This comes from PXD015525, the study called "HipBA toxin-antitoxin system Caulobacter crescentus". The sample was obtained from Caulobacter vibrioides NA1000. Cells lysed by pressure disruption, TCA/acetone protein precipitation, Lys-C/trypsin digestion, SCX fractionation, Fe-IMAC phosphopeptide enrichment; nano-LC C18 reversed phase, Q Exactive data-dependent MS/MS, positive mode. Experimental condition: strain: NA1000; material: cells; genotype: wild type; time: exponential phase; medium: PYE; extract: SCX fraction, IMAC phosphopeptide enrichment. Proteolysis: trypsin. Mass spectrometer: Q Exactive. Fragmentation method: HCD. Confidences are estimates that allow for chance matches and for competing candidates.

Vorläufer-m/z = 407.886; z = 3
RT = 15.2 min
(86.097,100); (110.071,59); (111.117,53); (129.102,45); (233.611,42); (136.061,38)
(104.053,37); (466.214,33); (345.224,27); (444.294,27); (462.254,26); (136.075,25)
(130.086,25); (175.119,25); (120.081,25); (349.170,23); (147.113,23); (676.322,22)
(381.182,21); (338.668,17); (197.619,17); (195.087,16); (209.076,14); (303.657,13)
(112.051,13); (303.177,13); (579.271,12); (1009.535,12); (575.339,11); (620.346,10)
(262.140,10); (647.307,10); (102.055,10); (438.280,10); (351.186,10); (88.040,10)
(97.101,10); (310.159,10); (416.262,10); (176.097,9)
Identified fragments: 147.113 y1+ +K | 262.140 y2+ +D | 349.170 y3+ +S | 462.254 y4+ +L | 575.339 y5+ +I | 647.307 b6+ | 129.102 y1-H2O+ | 130.086 y1-NH3+ | 86.097 L/I immonium | 88.040 D immonium | 104.053 M immonium | 110.071 H immonium
Candidate: MGHHALILSDK (99%)
Modified residues: none | Chemical formula: C53H88N16O15S | Monoisotopic mass: 1220.6336 Da | Explained intensity: 41% | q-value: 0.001 | Source protein: FeS assembly protein SufD (sufD, A0A0H3C7S9) | Position in protein: 250-260 | Species: Caulobacter vibrioides | Precursor neutral mass: 1220.636 Da | Residues whose order the peaks leave open: M1-L6